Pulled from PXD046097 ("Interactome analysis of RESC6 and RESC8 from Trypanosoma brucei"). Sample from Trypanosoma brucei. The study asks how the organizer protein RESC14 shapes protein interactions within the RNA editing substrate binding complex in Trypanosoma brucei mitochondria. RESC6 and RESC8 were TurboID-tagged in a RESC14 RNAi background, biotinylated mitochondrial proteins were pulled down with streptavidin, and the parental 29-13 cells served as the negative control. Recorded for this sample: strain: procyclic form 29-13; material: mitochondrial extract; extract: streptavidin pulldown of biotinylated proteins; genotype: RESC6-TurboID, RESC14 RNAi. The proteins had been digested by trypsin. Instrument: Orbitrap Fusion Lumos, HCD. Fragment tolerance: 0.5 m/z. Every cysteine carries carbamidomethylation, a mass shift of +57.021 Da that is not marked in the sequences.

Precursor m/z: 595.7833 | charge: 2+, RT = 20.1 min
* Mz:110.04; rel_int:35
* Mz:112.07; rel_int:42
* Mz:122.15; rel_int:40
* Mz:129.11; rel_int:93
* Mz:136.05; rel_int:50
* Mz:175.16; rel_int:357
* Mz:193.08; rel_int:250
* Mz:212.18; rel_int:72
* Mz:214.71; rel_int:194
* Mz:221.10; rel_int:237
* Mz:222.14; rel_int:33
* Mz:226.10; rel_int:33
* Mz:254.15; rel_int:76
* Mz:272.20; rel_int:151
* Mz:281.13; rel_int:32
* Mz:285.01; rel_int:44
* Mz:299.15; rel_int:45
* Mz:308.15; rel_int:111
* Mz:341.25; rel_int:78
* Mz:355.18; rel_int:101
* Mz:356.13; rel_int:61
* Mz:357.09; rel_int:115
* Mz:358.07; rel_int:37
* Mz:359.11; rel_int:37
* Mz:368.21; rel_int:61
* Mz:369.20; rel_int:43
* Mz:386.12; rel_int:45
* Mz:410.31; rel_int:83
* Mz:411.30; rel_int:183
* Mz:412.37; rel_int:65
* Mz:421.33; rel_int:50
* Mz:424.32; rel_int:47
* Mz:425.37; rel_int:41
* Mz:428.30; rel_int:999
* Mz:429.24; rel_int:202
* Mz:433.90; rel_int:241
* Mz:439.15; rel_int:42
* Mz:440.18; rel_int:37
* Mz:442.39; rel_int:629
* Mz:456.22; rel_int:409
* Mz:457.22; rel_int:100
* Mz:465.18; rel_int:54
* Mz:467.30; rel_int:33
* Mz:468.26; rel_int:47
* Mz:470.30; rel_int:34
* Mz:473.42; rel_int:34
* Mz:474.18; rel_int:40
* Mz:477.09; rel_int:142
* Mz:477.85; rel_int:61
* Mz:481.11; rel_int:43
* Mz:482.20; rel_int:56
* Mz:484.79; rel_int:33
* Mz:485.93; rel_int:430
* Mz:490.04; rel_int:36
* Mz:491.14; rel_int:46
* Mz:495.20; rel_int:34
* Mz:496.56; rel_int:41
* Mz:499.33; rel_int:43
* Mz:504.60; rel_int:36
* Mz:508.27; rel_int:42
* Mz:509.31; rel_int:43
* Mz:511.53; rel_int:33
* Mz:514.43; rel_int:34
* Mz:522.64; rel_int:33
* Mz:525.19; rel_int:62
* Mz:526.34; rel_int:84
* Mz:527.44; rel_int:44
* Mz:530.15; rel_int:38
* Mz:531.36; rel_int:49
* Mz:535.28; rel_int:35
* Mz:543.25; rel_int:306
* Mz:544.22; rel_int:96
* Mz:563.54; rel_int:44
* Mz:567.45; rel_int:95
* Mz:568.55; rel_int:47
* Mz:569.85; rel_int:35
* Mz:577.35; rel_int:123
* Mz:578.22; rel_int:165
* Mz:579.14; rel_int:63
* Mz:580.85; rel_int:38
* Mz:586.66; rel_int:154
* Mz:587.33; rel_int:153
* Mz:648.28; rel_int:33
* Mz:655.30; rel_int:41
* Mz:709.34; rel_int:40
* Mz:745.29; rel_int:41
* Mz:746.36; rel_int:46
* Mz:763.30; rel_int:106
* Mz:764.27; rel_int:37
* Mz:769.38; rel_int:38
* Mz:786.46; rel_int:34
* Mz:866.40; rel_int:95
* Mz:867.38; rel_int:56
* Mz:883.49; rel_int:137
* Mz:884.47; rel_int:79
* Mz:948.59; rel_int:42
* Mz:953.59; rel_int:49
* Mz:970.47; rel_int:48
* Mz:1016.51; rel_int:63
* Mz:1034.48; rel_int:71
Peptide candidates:
1. GYSPNEDPRR (99%)
PTMs: none
Formula: C49H75N17O18
Share of listed intensity explained: 53%
Backbone bonds with an ion: 7 of 9
From protein: DUF2779 domain-containing protein (Tb11.02.4660, Q384Y7)
Organism: Trypanosoma brucei
Assigned peaks: 175.16 y1, 428.30 y3, 543.25 y4, 786.46 y6, 883.49 y7, 442.39 y7++, 970.47 y8, 485.93 y8++, 567.45 y9++, 221.10 b2, 308.15 b3, 648.28 b6, 763.30 b7, 1016.51 b9, 410.31 y3-H2O, 411.30 y3-NH3, 526.34 y4-NH3, 655.30 y5-NH3, 769.38 y6-NH3, 866.40 y7-NH3, 745.29 b7-H2O, 746.36 b7-NH3, 193.08 a2, 586.66 parent-H2O++, 136.05 imm(Y), 412.37 y3-NH3 isotope, 429.24 y3 isotope, 544.22 y4 isotope, 764.27 b7 isotope, 867.38 y7-NH3 isotope, 884.47 y7 isotope